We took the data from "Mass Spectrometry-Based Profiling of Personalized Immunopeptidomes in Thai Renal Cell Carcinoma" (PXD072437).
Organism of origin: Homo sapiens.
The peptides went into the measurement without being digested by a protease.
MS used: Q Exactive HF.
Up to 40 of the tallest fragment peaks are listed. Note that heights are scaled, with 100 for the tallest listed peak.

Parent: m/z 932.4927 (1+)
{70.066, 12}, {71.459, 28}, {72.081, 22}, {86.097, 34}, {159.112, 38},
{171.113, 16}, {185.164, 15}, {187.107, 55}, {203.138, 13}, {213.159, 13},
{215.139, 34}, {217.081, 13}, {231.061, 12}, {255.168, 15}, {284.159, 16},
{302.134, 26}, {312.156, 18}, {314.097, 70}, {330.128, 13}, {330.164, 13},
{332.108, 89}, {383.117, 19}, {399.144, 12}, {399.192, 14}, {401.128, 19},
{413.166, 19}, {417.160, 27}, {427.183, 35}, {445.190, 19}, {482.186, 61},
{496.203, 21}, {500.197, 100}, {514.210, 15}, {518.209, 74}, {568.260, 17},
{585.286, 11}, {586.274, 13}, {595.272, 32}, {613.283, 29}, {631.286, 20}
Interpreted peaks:
y2 +AL	203.14
b2 +SV	187.11
b3 +D	302.13
b4 +D	417.16
b5 +T	518.21
b6 +I	631.29
b5-H2O	500.20
b6-H2O	613.28
a2	159.11
internal DTI-H2O	312.16
internal DDT-H2O	314.10
internal VDD	330.13
internal DTI	330.16
internal DDT	332.11
internal DDTI	445.19
Imm-V	72.08
Imm-L/I	86.10
Best match: SVDDTIVAL
Reliability: 99%
Molecular formula: C40H69N9O16 | Calculated mass: 931.4862 Da | Error: -0.9 ppm | Cleavages seen: 6 of 8 | From protein: Nuclear pore complex protein Nup98-Nup96 (NUP98, P52948) | Organism: Homo sapiens | Neutral mass: 931.485 Da | Order not shown by the fragments: S1-V2, A8-L9